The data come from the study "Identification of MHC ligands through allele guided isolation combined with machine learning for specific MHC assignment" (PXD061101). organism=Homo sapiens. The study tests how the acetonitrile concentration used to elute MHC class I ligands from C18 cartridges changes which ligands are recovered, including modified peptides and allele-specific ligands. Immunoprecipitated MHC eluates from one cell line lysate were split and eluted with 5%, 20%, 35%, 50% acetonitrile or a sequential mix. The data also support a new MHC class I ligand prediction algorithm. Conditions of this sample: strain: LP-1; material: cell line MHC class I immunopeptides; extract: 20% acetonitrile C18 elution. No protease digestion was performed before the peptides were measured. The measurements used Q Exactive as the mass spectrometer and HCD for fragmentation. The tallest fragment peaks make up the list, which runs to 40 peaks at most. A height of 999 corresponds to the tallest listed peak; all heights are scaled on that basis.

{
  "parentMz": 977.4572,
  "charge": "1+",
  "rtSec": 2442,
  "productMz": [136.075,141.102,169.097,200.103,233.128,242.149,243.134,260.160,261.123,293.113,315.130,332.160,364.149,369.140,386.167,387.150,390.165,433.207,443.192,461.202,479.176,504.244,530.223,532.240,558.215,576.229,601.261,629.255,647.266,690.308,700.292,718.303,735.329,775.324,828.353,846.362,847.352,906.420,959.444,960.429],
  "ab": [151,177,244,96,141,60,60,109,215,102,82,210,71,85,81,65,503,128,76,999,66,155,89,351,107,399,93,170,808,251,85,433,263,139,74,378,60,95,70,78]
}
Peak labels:
461.202: b4+
647.266: b6+
390.165: internal-PYE
718.303: b7+
576.229: internal-PYEAD
846.362: b8+
532.240: b5+
690.308: a7+
169.097: b2+
261.123: internal-PY
332.160: b3+
141.102: a2+
629.255: b6-H2O+
504.244: a5+
136.075: Imm-Y
233.128: internal-PY-CO
433.207: a4+
260.160: y2+
293.113: internal-YE
200.103: internal-AQ
906.420: y8+
700.292: b7-H2O+
315.130: internal-DAQ
386.167: internal-ADAQ
960.429: prec-NH3+
443.192: b4-H2O+
828.353: b8-H2O+
364.149: internal-YEA
959.444: prec-H2O+
479.176: internal-YEAD
387.150: internal-EADA
242.149: y2-H2O+
Best candidate: APYEADAQL
Estimated confidence: firm
Molecular formula: C43H64N10O16
Error: -0.3 ppm
Matched intensity: 89%
Cleavages seen: 8 of 8
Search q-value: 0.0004
Protein match: Exonuclease 1 (EXO1, Q9UQ84)
Protein positions: 147-155
Species: Homo sapiens
Neutral mass: 976.450 Da
Stretches of unproven order: none